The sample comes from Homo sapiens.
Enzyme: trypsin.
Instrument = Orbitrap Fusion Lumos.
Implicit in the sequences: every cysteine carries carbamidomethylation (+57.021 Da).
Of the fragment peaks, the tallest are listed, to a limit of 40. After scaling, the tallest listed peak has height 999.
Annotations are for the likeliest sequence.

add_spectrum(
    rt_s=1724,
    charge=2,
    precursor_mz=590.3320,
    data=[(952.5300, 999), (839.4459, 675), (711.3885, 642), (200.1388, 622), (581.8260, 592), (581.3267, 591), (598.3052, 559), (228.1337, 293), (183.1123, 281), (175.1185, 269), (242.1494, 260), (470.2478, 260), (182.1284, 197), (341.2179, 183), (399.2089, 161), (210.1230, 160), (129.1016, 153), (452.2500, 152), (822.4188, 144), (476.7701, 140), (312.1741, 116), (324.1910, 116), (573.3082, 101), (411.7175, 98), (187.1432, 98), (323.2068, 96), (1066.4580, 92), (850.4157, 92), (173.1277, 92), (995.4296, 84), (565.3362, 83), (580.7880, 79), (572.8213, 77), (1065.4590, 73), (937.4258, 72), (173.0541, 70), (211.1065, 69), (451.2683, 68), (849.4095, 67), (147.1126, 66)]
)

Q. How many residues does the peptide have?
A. Its length is 10 residues.

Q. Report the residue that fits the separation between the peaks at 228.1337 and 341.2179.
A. The two peaks differ by 113.0842; this matches leucine or isoleucine (L/I), residue mass 113.0841.

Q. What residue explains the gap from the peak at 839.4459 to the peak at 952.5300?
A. Spacing 113.0841 -> leucine or isoleucine (L/I), residue mass 113.0841.

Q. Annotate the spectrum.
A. 175.1185 -> y1 +R | 312.1741 -> y2 +H | 399.2089 -> y3 +S | 470.2478 -> y4 +A | 598.3052 -> y5 +Q | 711.3885 -> y6 +L | 839.4459 -> y7 +Q | 952.5300 -> y8 +L | 476.7701 -> y8++ | 228.1337 -> b2 +QV | 341.2179 -> b3 +L | 822.4188 -> y7-NH3 | 411.7175 -> y7-NH3++ | 210.1230 -> b2-H2O | 211.1065 -> b2-NH3 | 323.2068 -> b3-H2O | 324.1910 -> b3-NH3 | 451.2683 -> b4-H2O | 452.2500 -> b4-NH3 | 565.3362 -> b5-NH3 | 200.1388 -> a2 | 581.3267 -> precursor-H2O++ | 242.1494 -> internal-LQ | 581.8260 -> precursor-H2O++ isotope

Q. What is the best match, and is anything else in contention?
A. QVLQLQASHR
ID confidence: confident, 99%
Could also be: none

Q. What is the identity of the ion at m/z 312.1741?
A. The ion observed at m/z 312.1741 is y2. It represents the last 2 residues (HR), charge 1+.